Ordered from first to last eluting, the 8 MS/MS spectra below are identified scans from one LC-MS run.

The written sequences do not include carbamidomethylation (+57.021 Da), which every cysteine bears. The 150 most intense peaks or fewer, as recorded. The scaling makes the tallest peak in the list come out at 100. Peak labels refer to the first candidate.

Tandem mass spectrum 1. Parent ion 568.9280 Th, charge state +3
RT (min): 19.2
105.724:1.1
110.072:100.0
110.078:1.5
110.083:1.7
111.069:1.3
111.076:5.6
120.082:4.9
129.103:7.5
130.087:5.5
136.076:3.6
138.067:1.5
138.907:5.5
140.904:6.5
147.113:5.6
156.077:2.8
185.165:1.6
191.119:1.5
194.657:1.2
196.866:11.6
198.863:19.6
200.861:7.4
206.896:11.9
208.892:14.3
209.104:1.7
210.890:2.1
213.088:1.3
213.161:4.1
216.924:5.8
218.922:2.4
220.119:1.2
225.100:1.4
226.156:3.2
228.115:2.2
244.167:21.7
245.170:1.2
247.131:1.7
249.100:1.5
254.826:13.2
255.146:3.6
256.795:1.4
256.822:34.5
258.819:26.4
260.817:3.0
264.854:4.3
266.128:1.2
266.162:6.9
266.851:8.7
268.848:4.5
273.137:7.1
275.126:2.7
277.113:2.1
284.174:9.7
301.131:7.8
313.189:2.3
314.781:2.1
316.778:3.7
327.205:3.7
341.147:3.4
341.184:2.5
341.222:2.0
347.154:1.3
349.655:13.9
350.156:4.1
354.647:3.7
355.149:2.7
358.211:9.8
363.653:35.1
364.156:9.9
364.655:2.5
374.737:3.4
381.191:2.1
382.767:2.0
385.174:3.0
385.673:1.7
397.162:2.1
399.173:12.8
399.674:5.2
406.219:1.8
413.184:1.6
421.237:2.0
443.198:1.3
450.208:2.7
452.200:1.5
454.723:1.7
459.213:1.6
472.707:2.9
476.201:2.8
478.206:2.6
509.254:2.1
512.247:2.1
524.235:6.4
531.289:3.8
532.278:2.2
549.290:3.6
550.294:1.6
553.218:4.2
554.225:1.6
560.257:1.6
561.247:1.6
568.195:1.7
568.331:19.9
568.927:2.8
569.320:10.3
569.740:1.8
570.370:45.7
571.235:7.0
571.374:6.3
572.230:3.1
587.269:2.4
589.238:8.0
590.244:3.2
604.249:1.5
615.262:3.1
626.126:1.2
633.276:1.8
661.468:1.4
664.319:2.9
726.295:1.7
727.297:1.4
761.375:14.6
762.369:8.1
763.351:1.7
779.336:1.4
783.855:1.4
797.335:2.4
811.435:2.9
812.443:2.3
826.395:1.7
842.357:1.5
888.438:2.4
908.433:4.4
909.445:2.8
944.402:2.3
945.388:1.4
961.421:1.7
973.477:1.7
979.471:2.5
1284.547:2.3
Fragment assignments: y(1) (147.11) | y(2) (284.17) | y(3) (421.24) | y(4) (549.29) | y(5) (664.32) | y(6) (761.38) | y(6)^2+ (381.19) | y(7) (908.43) | y(7)^2+ (454.72) | y(8) (979.47) | b(2) (301.13) | b(5) (589.24) | b(6) (726.30) | b(6)^2+ (363.65) | b(7) (797.34) | b(7)^2+ (399.17) | b(8) (944.40) | b(8)^2+ (472.71) | b(11) (1284.55) | y(1)-H2O (129.10) | y(1)-NH3 (130.09) | y(2)-H2O (266.16) | b(3)-H2O (397.16) | b(5)-H2O (571.24) | b(6)-H2O^2+ (354.65) | b(7)-H2O (779.34) | a(2) (273.14) | a(5) (561.25) | prec^3+ (568.93) | int. HA (209.10) | int. PD (213.09) | int. SH (225.10) | int. HH-CO (247.13) | int. QH (266.13) | int. HH (275.13) | int. PDQ (341.15) | int. PDQH (478.21) | int. PDQHH (615.26) | imm. H (110.07) | imm. F (120.08) | imm. Y (136.08) | b(6)-H2O^2+ isotope (355.15) | b(6)^2+ isotope (364.16) | b(6)^2+ 2nd isotope (364.66) | b(7)^2+ isotope (399.67) | y(4) isotope (550.29) | b(5) isotope (590.24) | b(6) isotope (727.30)
Top candidate: HYNSSHAFPDQHHK (99%)

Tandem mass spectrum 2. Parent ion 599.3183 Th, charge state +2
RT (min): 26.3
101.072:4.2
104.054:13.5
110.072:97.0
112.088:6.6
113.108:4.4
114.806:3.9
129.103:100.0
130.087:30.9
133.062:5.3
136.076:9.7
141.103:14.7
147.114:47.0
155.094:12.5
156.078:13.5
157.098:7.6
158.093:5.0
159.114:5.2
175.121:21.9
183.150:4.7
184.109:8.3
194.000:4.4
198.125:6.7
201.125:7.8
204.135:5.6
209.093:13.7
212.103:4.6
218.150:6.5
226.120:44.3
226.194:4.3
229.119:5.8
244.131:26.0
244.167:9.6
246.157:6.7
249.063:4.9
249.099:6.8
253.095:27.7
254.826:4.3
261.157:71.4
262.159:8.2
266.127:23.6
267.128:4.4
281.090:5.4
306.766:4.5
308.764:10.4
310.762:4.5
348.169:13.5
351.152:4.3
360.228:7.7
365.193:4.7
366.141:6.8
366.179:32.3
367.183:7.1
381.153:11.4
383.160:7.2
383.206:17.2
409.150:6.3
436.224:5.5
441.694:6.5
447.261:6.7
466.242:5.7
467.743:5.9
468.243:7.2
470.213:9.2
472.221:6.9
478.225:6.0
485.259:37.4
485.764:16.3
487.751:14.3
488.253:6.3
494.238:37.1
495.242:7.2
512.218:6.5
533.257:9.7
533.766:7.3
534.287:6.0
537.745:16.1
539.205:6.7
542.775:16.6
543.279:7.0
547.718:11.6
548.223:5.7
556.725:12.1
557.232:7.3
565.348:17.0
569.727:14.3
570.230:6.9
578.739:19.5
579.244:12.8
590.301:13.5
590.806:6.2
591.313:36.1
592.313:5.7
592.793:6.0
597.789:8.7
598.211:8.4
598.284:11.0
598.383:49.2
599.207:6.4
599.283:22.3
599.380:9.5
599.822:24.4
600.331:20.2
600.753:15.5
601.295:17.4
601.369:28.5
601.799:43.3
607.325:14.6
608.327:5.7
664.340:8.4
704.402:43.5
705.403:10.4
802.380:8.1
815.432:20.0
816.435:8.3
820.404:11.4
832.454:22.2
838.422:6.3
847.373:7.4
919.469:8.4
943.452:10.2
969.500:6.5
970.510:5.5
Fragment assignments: y(1) (147.11) | y(2) (261.16) | y(3) (360.23) | y(4) (447.26) | y(5) (534.29) | y(6) (591.31) | y(7) (704.40) | y(8) (832.45) | y(9) (969.50) | y(9)^2+ (485.26) | y(10)^2+ (542.78) | b(2) (229.12) | b(3) (366.18) | b(4) (494.24) | b(5) (607.33) | b(6) (664.34) | b(8) (838.42) | y(1)-H2O (129.10) | y(1)-NH3 (130.09) | y(2)-NH3 (244.13) | y(8)-NH3 (815.43) | y(10)-H2O^2+ (533.77) | b(3)-H2O (348.17) | b(8)-H2O (820.40) | b(9)-H2O (919.47) | a(2) (201.13) | a(4) (466.24) | prec-H2O^2+ (590.30) | int. DH (253.10) | int. HQ (266.13) | int. DHQ (381.15) | imm. Q (101.07) | imm. H (110.07) | y(2) isotope (262.16) | int. HQ isotope (267.13) | b(3) isotope (367.18) | y(9)^2+ isotope (485.76) | b(4) isotope (495.24) | y(10)^2+ isotope (543.28) | prec-H2O^2+ isotope (590.81) | y(6) isotope (592.31) | b(5) isotope (608.33) | y(7) isotope (705.40) | y(8)-NH3 isotope (816.44) | y(9) isotope (970.51)
Top candidate: IDHQLGSSVNK (99%)

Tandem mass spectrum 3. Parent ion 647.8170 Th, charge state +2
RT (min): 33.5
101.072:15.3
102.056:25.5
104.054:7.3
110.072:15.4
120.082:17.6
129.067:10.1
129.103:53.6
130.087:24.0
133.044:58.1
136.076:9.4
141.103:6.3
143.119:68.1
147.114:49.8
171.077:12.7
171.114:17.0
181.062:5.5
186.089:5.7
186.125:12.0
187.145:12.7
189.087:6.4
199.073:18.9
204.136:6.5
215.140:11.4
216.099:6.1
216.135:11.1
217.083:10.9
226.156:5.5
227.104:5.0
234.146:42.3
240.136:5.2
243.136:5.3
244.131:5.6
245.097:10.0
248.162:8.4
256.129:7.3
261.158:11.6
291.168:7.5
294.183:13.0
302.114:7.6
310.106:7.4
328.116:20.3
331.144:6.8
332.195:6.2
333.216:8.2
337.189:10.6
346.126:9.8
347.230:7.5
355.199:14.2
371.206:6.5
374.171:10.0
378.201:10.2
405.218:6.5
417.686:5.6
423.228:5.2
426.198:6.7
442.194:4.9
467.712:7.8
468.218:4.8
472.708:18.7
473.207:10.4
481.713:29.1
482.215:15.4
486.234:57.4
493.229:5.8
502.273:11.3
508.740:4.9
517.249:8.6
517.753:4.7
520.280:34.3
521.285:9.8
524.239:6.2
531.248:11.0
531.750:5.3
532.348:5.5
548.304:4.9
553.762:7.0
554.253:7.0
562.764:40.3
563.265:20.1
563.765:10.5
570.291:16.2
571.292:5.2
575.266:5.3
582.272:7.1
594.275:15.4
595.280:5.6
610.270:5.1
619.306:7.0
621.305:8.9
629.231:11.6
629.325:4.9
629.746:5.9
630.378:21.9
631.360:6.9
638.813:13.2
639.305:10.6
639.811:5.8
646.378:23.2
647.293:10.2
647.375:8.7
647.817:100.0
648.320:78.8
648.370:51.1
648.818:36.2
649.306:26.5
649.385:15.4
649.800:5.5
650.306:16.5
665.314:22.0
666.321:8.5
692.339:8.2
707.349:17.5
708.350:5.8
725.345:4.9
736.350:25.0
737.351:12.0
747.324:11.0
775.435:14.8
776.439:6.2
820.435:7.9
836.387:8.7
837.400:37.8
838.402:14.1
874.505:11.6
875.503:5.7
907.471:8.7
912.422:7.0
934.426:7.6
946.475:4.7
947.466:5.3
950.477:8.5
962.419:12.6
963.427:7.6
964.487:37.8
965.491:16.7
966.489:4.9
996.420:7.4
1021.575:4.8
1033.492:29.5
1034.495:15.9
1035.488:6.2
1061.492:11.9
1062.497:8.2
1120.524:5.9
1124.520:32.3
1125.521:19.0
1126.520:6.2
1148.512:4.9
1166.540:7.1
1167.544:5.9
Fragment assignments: y(1) (147.11) | y(2) (204.14) | y(3) (291.17) | y(4) (378.20) | y(5) (493.23) | y(6) (594.28) | y(7) (665.31) | y(8) (736.35) | y(9) (837.40) | y(10) (950.48) | b(2) (216.10) | b(12) (1148.51) | y(1)-H2O (129.10) | y(1)-NH3 (130.09) | y(2)-H2O (186.13) | y(12)-NH3^2+ (575.27) | b(2)-NH3 (199.07) | b(3)-NH3 (328.12) | a(1) (101.07) | a(12) (1120.52) | prec-H2O^2+ (638.81) | prec-NH3^2+ (639.31) | prec^2+ (647.82) | int. TAA (244.13) | imm. E (102.06) | y(6) isotope (595.28) | prec-NH3^2+ isotope (639.81) | prec^2+ isotope (648.32) | prec^2+ 2nd isotope (648.82) | y(7) isotope (666.32) | y(8) isotope (737.35) | y(9) isotope (838.40)
Top candidate: QSELTAATDSSGK (90%)

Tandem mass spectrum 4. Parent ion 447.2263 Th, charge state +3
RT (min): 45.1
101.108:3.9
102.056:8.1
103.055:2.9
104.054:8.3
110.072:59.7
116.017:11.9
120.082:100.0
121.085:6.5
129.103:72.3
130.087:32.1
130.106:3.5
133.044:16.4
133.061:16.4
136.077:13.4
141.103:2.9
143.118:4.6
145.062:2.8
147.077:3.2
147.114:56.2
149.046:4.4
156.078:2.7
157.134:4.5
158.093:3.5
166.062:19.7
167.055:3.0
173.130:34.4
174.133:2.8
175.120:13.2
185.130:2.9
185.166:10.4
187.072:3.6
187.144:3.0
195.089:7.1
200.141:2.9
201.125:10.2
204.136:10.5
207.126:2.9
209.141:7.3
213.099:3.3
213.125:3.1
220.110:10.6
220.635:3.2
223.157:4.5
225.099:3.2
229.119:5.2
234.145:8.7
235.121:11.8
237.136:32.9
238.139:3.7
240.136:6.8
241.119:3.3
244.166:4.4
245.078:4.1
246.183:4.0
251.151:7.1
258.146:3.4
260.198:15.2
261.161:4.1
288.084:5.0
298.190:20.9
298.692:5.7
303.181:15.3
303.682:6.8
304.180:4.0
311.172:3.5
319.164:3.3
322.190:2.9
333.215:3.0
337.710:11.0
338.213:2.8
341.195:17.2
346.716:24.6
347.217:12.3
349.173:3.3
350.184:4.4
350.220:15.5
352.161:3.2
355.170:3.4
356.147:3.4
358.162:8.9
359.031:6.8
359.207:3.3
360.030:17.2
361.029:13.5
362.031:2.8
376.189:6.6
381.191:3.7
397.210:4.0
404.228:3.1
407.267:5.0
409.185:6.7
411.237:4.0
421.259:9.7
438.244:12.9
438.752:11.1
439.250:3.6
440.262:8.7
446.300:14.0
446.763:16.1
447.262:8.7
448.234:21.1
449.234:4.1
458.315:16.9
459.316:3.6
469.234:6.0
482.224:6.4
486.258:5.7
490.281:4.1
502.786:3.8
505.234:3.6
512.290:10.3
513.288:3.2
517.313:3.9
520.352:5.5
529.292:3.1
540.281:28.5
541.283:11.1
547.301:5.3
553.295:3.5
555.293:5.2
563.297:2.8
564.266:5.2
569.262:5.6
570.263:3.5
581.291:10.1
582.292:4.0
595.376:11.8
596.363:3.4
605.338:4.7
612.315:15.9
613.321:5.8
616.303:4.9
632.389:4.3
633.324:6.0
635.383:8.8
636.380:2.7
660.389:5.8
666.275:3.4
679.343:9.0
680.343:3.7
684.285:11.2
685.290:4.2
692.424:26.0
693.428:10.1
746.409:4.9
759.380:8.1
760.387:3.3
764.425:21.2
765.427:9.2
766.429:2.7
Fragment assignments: y(1) (147.11) | y(2) (204.14) | y(3) (341.20) | y(4) (440.26) | y(4)^2+ (220.64) | y(5) (555.29) | y(6) (612.32) | y(7) (759.38) | b(2) (237.14) | b(3) (350.22) | b(4) (421.26) | b(5) (581.29) | y(1)-H2O (129.10) | y(1)-NH3 (130.09) | a(2) (209.14) | a(5) (553.30) | int. HLA (322.19) | int. DVH (352.16) | int. GDVH (409.19) | int. HLAC (482.22) | imm. K (101.11) | imm. H (110.07) | imm. F (120.08) | imm. C(cam) (133.04) | imm. F isotope (121.09) | y(1)-H2O isotope (130.11) | b(2) isotope (238.14) | b(5) isotope (582.29) | y(6) isotope (613.32) | y(7) isotope (760.39)
Top candidate: VHLACFGDVHGK (99%)
Probable second peptide in the scan: KEDLFLK/2 at m/z 446.76, with b(2) (258.15) | y(2) (260.20) | y(3) (407.27) | b(4) (486.26) | y(4) (520.35) | b(5) (633.32) | y(5) (635.38) | b(6) (746.41) | y(6) (764.43)

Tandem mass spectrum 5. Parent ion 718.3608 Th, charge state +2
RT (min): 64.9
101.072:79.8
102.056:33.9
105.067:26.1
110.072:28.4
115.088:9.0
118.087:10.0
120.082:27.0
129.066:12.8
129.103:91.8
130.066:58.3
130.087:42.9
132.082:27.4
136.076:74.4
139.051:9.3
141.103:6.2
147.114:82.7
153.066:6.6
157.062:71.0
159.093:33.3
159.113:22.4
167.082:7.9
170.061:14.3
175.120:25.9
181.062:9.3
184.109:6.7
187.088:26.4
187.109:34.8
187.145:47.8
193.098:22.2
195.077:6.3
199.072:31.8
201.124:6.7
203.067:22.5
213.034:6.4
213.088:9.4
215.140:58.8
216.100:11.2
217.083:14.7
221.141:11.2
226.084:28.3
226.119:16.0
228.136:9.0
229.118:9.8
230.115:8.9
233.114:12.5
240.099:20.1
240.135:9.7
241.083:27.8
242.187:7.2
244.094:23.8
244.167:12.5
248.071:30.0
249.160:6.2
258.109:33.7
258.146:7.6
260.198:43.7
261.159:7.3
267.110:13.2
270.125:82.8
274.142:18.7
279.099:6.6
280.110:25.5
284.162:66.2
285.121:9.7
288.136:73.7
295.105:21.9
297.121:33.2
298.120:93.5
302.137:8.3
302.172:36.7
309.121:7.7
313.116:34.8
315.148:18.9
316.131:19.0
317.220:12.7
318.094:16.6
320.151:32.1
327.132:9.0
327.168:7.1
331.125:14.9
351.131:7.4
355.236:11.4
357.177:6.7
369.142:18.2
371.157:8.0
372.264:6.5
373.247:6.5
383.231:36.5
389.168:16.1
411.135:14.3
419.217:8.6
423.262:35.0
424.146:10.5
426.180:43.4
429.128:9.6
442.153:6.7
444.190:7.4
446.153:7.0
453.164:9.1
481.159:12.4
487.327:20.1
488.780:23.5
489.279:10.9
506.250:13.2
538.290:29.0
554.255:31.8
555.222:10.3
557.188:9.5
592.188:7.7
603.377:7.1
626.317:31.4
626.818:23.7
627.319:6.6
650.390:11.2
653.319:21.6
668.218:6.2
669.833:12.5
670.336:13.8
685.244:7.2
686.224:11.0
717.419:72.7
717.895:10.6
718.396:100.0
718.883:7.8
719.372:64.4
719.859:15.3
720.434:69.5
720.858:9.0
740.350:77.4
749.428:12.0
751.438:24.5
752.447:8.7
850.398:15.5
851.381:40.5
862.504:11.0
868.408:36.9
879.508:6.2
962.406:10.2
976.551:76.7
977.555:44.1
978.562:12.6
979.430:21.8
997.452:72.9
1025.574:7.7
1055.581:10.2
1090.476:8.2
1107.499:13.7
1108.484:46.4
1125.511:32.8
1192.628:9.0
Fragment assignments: y(1) (147.11) | y(2) (260.20) | y(3) (317.22) | y(5) (487.33) | y(6) (650.39) | y(7) (751.44) | y(9) (976.55) | y(9)^2+ (488.78) | y(11) (1192.63) | b(2) (244.09) | b(3) (331.13) | y(1)-H2O (129.10) | y(1)-NH3 (130.09) | y(2)-H2O (242.19) | b(2)-H2O (226.08) | b(3)-H2O (313.12) | a(1) (102.06) | a(2) (216.10) | imm. Q (101.07) | imm. Y (136.08) | y(9)^2+ isotope (489.28) | y(7) isotope (752.45) | y(9) isotope (977.56) | y(9) 2nd isotope (978.56)
Top candidate: ENSEPQTYGLGIK (99%)
Probable second peptide in the scan: SCYYIFTEKPK/2 at m/z 718.35, with y(2) (244.17) | b(2) (248.07) | y(3) (372.26) | b(3) (411.14) | y(6) (749.43) | y(7) (862.50) | y(8) (1025.57)

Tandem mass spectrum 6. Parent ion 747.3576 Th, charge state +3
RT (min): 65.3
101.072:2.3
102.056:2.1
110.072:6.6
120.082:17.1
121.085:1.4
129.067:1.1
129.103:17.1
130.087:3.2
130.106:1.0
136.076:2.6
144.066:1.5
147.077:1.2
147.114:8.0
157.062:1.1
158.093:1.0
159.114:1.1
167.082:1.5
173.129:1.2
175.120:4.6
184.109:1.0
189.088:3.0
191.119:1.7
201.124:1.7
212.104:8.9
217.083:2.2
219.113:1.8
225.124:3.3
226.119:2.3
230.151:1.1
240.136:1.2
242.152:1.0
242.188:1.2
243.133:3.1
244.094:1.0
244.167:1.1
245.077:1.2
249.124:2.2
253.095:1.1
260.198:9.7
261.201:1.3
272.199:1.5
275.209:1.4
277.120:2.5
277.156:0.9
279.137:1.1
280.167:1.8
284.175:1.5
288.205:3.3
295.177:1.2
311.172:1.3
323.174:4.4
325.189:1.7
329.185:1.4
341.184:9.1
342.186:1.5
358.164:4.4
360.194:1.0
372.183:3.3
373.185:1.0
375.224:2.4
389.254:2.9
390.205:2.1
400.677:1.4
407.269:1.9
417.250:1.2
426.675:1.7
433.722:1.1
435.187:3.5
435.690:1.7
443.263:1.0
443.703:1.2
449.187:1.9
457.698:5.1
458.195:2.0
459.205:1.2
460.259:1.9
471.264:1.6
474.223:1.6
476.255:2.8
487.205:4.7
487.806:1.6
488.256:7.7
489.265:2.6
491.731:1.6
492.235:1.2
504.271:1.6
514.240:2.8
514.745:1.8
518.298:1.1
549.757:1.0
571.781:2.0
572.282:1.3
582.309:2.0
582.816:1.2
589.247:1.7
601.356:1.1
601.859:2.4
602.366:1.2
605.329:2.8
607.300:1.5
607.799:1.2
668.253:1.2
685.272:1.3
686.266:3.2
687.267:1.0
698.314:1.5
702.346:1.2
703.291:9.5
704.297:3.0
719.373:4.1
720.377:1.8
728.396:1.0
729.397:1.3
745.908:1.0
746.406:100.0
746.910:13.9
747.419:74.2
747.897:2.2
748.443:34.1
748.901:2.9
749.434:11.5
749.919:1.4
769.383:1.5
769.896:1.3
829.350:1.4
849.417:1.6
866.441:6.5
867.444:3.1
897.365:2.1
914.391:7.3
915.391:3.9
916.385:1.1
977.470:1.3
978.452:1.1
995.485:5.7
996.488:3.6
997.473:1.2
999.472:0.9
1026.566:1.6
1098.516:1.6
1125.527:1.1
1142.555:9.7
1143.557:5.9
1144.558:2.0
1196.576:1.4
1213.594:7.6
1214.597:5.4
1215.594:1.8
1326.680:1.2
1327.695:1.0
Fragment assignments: y(1) (147.11) | y(2) (275.21) | y(3) (389.25) | y(4) (518.30) | y(5) (605.33) | y(6) (719.37) | y(7) (866.44) | y(7)^2+ (433.72) | y(8) (995.49) | y(9) (1142.56) | y(9)^2+ (571.78) | y(10) (1213.59) | y(10)^2+ (607.30) | y(11) (1326.68) | y(13)^2+ (769.38) | b(2) (217.08) | b(4) (474.22) | b(5) (589.25) | b(6) (703.29) | b(7)^2+ (400.68) | b(8) (914.39) | b(8)^2+ (457.70) | b(9)^2+ (514.24) | b(10) (1098.52) | b(10)^2+ (549.76) | y(1)-H2O (129.10) | y(1)-NH3 (130.09) | y(6)-NH3 (702.35) | y(7)-NH3 (849.42) | y(8)-H2O (977.47) | y(8)-NH3 (978.45) | y(9)-NH3 (1125.53) | b(6)-NH3 (686.27) | b(8)-NH3 (897.37) | b(8)-NH3^2+ (449.19) | a(2) (189.09) | int. NP-CO (184.11) | int. AF-CO (191.12) | int. NP (212.10) | int. AF (219.11) | int. TK (230.15) | int. EN (244.09) | int. ED (245.08) | int. FE-CO (249.12) | int. FE (277.12) | int. PNI (325.19) | imm. E (102.06) | imm. F (120.08) | imm. F isotope (121.09) | y(1)-H2O isotope (130.11) | b(9)^2+ isotope (514.75) | y(9)^2+ isotope (572.28) | y(10)^2+ isotope (607.80) | b(6)-NH3 isotope (687.27) | b(6) isotope (704.30) | y(6) isotope (720.38) | y(7) isotope (867.44) | b(8) isotope (915.39) | y(8) isotope (996.49) | y(9) isotope (1143.56) | y(9) 2nd isotope (1144.56) | y(10) isotope (1214.60) | y(10) 2nd isotope (1215.59) | y(11) isotope (1327.70)
Top candidate: DTKEDNPNIAFEFNSENKK (99%)

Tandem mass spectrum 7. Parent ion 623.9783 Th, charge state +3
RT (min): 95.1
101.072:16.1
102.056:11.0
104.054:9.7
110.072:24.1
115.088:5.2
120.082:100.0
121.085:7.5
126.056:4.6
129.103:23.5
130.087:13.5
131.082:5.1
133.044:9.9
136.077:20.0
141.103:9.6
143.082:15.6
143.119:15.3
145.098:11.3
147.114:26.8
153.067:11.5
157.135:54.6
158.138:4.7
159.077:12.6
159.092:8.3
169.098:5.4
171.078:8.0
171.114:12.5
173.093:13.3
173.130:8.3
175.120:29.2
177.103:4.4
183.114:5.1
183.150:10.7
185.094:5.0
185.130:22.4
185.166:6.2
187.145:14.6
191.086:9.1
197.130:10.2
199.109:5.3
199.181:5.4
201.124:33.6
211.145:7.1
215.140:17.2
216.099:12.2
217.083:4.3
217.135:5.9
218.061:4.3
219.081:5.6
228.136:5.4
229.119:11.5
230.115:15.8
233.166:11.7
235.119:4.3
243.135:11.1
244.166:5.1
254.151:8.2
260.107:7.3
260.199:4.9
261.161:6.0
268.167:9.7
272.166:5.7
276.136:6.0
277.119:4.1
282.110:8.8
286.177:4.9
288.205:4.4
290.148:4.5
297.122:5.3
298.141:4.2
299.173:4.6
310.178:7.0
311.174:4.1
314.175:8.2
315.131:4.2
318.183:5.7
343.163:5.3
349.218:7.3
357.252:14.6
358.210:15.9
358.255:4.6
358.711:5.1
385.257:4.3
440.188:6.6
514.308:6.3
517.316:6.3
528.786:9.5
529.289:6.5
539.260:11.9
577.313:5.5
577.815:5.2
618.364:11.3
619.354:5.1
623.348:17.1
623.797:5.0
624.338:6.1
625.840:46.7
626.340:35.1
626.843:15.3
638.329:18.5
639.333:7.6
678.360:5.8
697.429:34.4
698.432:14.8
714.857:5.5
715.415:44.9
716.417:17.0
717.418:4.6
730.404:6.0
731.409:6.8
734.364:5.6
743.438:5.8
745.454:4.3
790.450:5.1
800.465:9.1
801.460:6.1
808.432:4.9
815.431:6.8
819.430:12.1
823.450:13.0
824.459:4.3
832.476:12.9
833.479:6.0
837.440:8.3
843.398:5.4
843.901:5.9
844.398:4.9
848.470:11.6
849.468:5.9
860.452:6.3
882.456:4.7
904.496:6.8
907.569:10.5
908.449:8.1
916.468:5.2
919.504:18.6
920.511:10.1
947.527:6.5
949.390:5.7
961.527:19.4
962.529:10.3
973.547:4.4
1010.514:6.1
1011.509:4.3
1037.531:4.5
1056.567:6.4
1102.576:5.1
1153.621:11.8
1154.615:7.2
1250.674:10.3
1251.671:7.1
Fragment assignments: y(1) (175.12) | y(2) (290.15) | y(6) (678.36) | y(8) (848.47) | y(9) (919.50) | y(10) (1056.57) | y(10)^2+ (528.79) | y(11) (1153.62) | y(11)^2+ (577.31) | y(12) (1250.67) | y(12)^2+ (625.84) | y(14)^2+ (734.36) | y(16)^2+ (843.40) | b(2) (185.13) | b(3)-H2O (254.15) | a(2) (157.14) | a(3) (244.17) | int. LGF (318.18) | imm. M (104.05) | imm. H (110.07) | imm. F (120.08) | imm. C(cam) (133.04) | imm. F isotope (121.09) | a(2) isotope (158.14) | y(10)^2+ isotope (529.29) | y(11)^2+ isotope (577.82) | y(12)^2+ isotope (626.34) | y(12)^2+ 2nd isotope (626.84) | y(16)^2+ isotope (843.90) | y(16)^2+ 2nd isotope (844.40) | y(8) isotope (849.47) | y(9) isotope (920.51) | y(11) isotope (1154.62) | y(12) isotope (1251.67)
Top candidate: ALSMGCPPHAGLALGFDR (99%)

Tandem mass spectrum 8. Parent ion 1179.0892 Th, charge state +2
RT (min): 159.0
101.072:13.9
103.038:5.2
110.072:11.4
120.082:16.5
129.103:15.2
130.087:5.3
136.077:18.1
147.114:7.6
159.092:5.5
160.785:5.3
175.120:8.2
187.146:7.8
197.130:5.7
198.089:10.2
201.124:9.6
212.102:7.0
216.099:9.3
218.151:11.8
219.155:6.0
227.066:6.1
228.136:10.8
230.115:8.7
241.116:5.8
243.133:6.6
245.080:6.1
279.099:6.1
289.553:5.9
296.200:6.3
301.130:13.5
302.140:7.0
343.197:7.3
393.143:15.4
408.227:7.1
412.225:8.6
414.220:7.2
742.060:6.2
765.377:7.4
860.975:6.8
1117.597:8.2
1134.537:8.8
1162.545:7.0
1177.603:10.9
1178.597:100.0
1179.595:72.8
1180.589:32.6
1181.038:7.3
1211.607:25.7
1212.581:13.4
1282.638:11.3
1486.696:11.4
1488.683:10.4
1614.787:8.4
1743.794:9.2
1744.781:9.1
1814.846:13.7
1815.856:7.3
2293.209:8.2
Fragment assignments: y(1) (175.12) | y(9) (1211.61) | y(10) (1282.64) | y(12) (1486.70) | y(13) (1614.79) | y(14) (1743.79) | y(15) (1814.85) | b(3) (343.20) | b(2)-H2O (197.13) | b(4)-H2O (412.23) | a(2) (187.15) | imm. Q (101.07) | imm. F (120.08) | imm. Y (136.08) | imm. W (159.09) | y(15) isotope (1815.86)
Top candidate: TLQSLAEQGFAPTWFNYIDR (90%)

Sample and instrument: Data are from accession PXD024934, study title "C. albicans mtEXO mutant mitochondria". The sample was obtained from Candida albicans. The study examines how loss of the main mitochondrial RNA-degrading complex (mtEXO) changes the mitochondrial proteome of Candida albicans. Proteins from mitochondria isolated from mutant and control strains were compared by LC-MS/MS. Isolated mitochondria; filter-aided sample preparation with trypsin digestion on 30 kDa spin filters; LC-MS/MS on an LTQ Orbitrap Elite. Conditions of this sample: material: isolated mitochondria; extract: FASP trypsin digest. The proteins were cleaved with trypsin. Fragmentation: HCD; instrument: LTQ Orbitrap Elite.